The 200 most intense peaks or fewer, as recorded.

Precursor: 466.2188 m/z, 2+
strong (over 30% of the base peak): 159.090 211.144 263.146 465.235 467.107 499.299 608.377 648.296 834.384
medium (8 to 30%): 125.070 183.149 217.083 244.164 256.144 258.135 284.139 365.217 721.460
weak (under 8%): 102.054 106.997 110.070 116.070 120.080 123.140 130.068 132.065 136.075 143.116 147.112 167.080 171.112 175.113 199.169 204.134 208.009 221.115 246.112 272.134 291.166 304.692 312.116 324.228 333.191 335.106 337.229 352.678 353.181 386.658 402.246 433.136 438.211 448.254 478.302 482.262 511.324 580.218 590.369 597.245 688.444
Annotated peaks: 402.246 y3 +INR, 499.299 y4 +P, 648.296 y5 +C(mmts), 284.139 b2 +PW, 433.136 b3 +C(mmts), 272.134 y2-NH3, 256.144 a2, 183.149 PI-CO internal, 211.144 PI internal, 159.090 immonium W
Leading candidate: PWC(mmts)PINR, probability 0.45 / PWC(mmts)PLNR, probability 0.45
These differ only by I and L, which have the same mass.

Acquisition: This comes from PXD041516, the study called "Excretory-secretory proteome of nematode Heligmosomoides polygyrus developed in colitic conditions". This one is from Heligmosomoides polygyrus bakeri. Enzyme used for proteolysis: trypsin. Acquisition was done on LTQ Orbitrap Elite.